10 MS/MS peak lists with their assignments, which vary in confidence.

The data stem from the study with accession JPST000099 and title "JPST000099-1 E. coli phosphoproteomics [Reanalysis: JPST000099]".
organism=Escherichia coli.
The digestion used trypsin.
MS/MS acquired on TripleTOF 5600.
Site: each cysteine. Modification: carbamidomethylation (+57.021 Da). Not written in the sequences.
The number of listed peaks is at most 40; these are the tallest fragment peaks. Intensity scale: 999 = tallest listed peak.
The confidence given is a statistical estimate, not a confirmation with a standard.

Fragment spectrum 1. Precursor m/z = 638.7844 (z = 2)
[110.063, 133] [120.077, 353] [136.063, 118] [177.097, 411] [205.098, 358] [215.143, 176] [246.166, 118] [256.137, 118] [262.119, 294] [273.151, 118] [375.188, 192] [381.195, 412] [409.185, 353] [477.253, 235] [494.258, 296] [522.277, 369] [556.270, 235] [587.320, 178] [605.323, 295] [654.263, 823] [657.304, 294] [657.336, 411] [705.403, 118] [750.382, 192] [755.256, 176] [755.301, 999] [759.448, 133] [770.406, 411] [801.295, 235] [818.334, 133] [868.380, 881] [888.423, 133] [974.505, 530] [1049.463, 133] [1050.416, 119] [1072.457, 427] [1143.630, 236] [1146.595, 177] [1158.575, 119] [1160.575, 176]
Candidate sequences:
  GFGFITPADGS(ph)K [0.95]
Share of listed intensity explained: 48% | Measured neutral mass: 1275.554 Da
Explained peaks: [(755.301, "y7"), (868.380, "y8"), (974.505, "y10-H3PO4"), (1072.457, "y10"), (381.195, "a4"), (770.406, "y8-H3PO4"), (522.277, "b5"), (205.098, "b2"), (409.185, "b4"), (262.119, "b3"), (556.270, "y6-H3PO4"), (888.423, "b9-H2O"), (273.151, "y3-H3PO4")]

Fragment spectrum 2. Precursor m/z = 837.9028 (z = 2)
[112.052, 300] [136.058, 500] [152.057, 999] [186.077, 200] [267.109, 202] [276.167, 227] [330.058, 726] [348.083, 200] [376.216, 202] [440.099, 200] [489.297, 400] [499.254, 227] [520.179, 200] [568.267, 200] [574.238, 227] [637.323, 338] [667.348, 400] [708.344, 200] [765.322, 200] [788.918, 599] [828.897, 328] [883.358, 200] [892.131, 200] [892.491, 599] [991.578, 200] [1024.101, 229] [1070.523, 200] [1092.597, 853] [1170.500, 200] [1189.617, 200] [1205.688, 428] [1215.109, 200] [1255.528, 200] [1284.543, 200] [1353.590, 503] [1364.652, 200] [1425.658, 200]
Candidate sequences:
  S(ph)GSGTLTVSNTTLTQK [0.60]
  SGS(ph)GTLTVSNTTLTQK [0.25]
Measured neutral mass: 1673.791 Da
Explained peaks, assuming the first: [(1092.597, "y10"), (788.918, "precursor-H3PO4^2+"), (892.491, "y8"), (1205.688, "y11"), (489.297, "y4"), (828.897, "precursor-H2O^2+"), (376.216, "y3"), (765.322, "b8-H2O")]

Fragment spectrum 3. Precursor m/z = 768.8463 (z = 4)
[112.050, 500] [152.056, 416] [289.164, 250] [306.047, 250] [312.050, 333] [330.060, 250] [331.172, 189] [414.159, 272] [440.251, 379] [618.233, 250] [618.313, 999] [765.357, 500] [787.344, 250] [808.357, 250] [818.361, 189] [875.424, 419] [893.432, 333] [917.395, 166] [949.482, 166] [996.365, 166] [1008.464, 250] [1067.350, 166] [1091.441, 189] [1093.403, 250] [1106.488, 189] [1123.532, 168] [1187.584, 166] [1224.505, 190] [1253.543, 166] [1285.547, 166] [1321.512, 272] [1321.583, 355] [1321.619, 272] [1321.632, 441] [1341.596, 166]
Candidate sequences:
  ATTDSGM(ox)TTNNPTLQTTPTDDQFTNNGGR [0.60]
Measured neutral mass: 3071.356 Da
Explained peaks: [(765.357, "y7"), (875.424, "y8-H2O"), (440.251, "int(PTLQ)"), (1321.583, "y12"), (893.432, "y8"), (289.164, "y3"), (1008.464, "y9"), (1093.403, "b11-NH3"), (1224.505, "y11"), (818.361, "b9-CH4SO")]

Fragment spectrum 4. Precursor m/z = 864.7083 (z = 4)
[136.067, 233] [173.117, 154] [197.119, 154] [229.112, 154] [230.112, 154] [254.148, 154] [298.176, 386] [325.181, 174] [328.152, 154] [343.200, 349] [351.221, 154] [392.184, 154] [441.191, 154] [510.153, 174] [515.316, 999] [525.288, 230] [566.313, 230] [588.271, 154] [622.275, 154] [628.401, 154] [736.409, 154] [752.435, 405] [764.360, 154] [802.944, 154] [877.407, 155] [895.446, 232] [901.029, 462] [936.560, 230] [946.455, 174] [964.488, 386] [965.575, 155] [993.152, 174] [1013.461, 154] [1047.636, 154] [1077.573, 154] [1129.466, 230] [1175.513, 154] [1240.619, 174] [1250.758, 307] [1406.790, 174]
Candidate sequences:
  TQLPSGSELSLY(ph)DIAPVTPGVAVDLSHIPTAVK [0.40]
  TQLPSGS(ph)ELSLYDIAPVTPGVAVDLSHIPTAVK [0.20]
  TQLPS(ph)GSELSLYDIAPVTPGVAVDLSHIPTAVK [0.15]
  TQLPSGSELS(ph)LYDIAPVTPGVAVDLSHIPTAVK [0.10]
Measured neutral mass: 3454.804 Da
Explained peaks, assuming the first: [(515.316, "y5"), (901.029, "y18^2+"), (752.435, "y15^2+"), (298.176, "int(LPS)"), (343.200, "b3"), (895.446, "b9-H2O"), (325.181, "b3-H2O"), (1406.790, "y14"), (965.575, "y9"), (230.112, "b2"), (254.148, "int(PGV)"), (628.401, "y6"), (802.944, "y16^2+")]

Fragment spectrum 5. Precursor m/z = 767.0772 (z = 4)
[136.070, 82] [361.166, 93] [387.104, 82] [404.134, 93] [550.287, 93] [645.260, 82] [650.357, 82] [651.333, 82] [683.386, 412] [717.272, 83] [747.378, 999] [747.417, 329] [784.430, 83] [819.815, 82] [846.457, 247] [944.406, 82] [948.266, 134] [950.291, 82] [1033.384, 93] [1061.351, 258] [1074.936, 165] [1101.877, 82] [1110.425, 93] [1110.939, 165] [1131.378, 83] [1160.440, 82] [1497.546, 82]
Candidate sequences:
  SCGHCDACISGNQINCEQGAVPTIM(ox)NR [0.60]
Measured neutral mass: 3064.280 Da
Explained peaks: [(747.378, "y6"), (1061.351, "b9"), (846.457, "y7"), (948.266, "b8"), (1110.425, "b20^2+")]

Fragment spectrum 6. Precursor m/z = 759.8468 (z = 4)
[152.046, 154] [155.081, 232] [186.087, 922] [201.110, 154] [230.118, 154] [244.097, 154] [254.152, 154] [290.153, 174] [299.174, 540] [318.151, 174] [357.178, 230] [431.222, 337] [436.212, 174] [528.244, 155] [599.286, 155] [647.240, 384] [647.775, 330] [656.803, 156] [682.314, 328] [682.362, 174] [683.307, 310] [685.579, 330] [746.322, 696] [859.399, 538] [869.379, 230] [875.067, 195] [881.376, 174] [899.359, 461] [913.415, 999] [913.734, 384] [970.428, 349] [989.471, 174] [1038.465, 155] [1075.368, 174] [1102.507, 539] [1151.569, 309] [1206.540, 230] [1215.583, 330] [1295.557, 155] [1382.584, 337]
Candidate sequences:
  ANLPGYLGNCHS(ph)SGTVILDQLGEEHM(ox)K [0.15]
  ANLPGYLGNCHSS(ph)GTVILDQLGEEHM(ox)K [0.15]
  ANLPGY(ph)LGNCHSSGTVILDQLGEEHM(ox)K [0.15]
  ANLPGYLGNCHSSGT(ph)VILDQLGEEHM(ox)K [0.10]
Measured neutral mass: 3035.358 Da
Explained peaks, assuming the first: [(913.415, "y24^3+"), (186.087, "b2"), (746.322, "y6"), (299.174, "b3"), (1102.507, "y9"), (859.399, "y7"), (1215.583, "y10"), (318.151, "int(PGY)"), (599.286, "b11^2+")]

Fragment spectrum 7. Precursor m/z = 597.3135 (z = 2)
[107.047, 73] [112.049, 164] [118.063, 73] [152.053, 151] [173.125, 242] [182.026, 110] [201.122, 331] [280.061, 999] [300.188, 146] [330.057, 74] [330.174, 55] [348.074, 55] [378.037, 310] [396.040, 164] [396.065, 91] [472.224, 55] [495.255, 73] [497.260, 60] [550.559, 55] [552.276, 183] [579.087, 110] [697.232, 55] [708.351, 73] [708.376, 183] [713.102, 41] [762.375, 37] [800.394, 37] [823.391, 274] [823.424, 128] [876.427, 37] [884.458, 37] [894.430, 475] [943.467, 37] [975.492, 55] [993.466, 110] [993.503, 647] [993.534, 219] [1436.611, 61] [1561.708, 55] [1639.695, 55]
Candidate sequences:
  TVVADGVGQGYK [0.99]
Share of listed intensity explained: 44% | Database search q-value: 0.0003 | Measured neutral mass: 1192.612 Da
Explained peaks: [(993.503, "y10"), (894.430, "y9"), (201.122, "b2"), (823.391, "y8"), (173.125, "a2"), (552.276, "y5"), (708.376, "y7"), (300.188, "b3"), (495.255, "y4"), (497.260, "y10^2+"), (975.492, "y10-H2O"), (876.427, "y9-H2O"), (884.458, "b10")]

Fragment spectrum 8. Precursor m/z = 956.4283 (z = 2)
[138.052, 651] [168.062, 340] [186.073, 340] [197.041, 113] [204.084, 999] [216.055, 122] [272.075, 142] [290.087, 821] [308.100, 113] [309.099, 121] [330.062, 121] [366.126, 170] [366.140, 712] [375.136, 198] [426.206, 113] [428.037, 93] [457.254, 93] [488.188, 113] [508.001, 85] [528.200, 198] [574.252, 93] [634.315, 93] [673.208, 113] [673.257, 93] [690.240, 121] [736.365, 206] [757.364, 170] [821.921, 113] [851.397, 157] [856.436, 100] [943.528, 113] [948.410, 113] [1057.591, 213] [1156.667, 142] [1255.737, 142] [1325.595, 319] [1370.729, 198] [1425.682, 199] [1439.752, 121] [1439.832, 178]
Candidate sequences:
  DCVLVDDMIDTGGTLCK [0.90]
Share of listed intensity explained: 11% | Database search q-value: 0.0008 | Measured neutral mass: 1910.842 Da
Explained peaks: [(1325.595, "y12"), (736.365, "y7"), (375.136, "b3"), (851.397, "y8"), (426.206, "y8^2+")]

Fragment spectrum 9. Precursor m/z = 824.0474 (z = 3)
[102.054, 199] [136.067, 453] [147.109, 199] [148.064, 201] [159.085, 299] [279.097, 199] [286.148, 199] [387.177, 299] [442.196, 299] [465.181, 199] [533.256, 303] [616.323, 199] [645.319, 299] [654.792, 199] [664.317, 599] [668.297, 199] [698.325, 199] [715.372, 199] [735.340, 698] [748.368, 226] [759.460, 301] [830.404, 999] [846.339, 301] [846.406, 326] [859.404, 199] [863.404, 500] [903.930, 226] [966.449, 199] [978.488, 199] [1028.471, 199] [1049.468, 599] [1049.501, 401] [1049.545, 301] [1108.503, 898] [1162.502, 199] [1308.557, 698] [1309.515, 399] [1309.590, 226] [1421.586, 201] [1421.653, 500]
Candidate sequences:
  REMNIADYDAELWQAMEQEK [0.90]
Share of listed intensity explained: 30% | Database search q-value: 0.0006 | Measured neutral mass: 2469.120 Da
Explained peaks: [(735.340, "y6"), (1308.557, "b11"), (1049.468, "y8"), (863.404, "y7"), (1421.653, "b12"), (533.256, "y4"), (286.148, "b2"), (654.792, "b11^2+"), (698.325, "b6-NH3"), (1162.502, "b19^2+")]

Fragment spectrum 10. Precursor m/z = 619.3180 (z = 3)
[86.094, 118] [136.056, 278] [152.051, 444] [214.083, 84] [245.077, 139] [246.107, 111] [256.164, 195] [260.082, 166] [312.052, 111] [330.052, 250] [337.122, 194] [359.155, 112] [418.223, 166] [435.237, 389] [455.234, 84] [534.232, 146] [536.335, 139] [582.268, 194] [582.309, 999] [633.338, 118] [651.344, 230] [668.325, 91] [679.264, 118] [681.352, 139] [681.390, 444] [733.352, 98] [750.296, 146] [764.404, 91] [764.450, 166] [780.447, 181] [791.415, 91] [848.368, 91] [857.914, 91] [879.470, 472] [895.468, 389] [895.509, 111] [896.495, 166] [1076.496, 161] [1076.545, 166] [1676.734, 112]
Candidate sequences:
  AAIAYGADEVDVVFPYR [0.90]
Share of listed intensity explained: 32% | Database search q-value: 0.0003 | Measured neutral mass: 1854.932 Da
Explained peaks: [(582.309, "y4"), (435.237, "y3"), (895.468, "y7"), (256.164, "b3"), (780.447, "y6"), (1076.496, "b11"), (86.094, "immonium L/I"), (733.352, "b8")]